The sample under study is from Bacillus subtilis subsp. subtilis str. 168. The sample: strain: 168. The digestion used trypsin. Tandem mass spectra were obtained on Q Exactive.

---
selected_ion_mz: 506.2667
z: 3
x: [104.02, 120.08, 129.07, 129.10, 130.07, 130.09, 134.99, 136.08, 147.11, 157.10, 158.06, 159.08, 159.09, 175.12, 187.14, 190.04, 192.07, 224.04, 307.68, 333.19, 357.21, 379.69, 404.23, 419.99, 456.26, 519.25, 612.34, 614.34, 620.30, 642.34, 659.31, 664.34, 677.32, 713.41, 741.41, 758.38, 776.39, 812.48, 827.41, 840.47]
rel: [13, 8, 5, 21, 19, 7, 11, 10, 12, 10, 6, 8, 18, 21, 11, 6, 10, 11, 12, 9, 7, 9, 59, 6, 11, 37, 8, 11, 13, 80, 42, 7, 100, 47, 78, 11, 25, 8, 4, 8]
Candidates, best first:
- ERGIWVVGTDASAR [secure]
Modified residues: none; Theoretical neutral mass: 1515.7794 Da; Explained intensity: 78%; Cleavages seen: 9 of 13; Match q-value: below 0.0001; Protein: Putative TrmH family tRNA/rRNA methyltransferase YacO (yacO, Q06753); Residues: 168-181; Protein's organism: Bacillus subtilis; Precursor neutral mass: 1515.778 Da; Order taken from the database: E1-I4, S12-A13
Annotated peaks:
- 129.10: int(VG-CO)
- 157.10: int(VG)
- 159.08: int(GT)
- 159.09: W immonium
- 175.12: y1
- 333.19: y3
- 379.69: y8-H2O++
- 404.23: y4
- 456.26: b4
- 519.25: y5
- 614.34: a5
- 620.30: y6
- 642.34: b5
- 659.31: y7-H2O
- 677.32: y7
- 713.41: a6
- 741.41: b6
- 758.38: y8-H2O
- 776.39: y8
- 812.48: a7
- 840.47: b7